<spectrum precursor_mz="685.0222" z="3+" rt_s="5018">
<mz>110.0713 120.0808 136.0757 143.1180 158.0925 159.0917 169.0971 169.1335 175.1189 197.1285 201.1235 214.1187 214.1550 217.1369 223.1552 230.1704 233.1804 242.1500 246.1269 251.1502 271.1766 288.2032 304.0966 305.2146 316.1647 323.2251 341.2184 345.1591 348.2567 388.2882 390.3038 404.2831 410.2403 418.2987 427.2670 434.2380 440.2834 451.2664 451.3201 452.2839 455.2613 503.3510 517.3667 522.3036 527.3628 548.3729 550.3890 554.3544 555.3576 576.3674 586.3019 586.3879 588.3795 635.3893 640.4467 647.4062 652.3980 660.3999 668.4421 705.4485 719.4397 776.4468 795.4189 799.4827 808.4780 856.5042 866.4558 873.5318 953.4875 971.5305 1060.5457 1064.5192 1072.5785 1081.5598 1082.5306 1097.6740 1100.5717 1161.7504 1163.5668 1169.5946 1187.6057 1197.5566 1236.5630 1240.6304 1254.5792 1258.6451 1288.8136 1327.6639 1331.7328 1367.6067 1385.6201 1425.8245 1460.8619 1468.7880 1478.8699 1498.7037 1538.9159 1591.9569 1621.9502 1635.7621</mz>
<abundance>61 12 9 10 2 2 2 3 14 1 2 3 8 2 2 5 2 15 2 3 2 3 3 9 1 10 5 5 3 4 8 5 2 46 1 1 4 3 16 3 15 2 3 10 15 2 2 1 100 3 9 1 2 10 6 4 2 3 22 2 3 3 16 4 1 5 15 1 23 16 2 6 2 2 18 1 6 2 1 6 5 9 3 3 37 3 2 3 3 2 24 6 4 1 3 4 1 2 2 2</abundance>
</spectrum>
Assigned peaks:
y1	175.1189
y2	288.2032
y3	451.2664
y4	522.3036
y5	635.3893
y6	795.4189
y7	866.4558
y8	953.4875
y9	1082.5306
y10	1197.5566
y11	1254.5792
y12	1385.6201
y13	1498.7037
y14	1635.7621
b1	418.2987
b2	555.3576
b3	668.4421
b4	799.4827
b5	856.5042
b6	971.5305
b7	1100.5717
b8	1187.6057
b9	1258.6451
y1-NH3	158.0925
y2-NH3	271.1766
y3-NH3	434.2380
y9-H2O	1064.5192
y11-H2O	1236.5630
y12-H2O	1367.6067
b8-H2O	1169.5946
b9-H2O	1240.6304
a1	390.3038
a2	527.3628
a3	640.4467
a7	1072.5785
int(HL-CO)	223.1552
int(HL)	251.1502
int(MGD)	304.0966
int(AC(+57.02)I)	345.1591
H immonium	110.0713
Y immonium	136.0757
whole tag	305.2146
Candidate: (+304.21)-IHLMGDESAC(+57.02)IAYIR
Confidence in the match: almost certain
Modified residues: a TMTpro tag on the N-terminus and carbamidomethylation on C10; Formula: C83[13C]7H146N22[15N]2O26S2; Mass error: -0.5 ppm; Intensity explained: 71%; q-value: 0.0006; Protein match: Calcium/calmodulin-dependent protein kinase type II subunit alpha (Camk2a, P11275); Location: 419-433; Protein's organism: Rattus norvegicus; Precursor neutral mass: 2052.045 Da; Residues the ladder does not order: none

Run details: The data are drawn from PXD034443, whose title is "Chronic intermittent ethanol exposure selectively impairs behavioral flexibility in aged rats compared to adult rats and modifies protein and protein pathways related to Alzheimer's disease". Derived from Rattus norvegicus. Sample details: material: hippocampus; time: young adult (8 weeks old at start); tmt mix: ethanol gavage and water gavage rats; fraction: 5. For digestion, trypsin was used. Run on Q Exactive HF.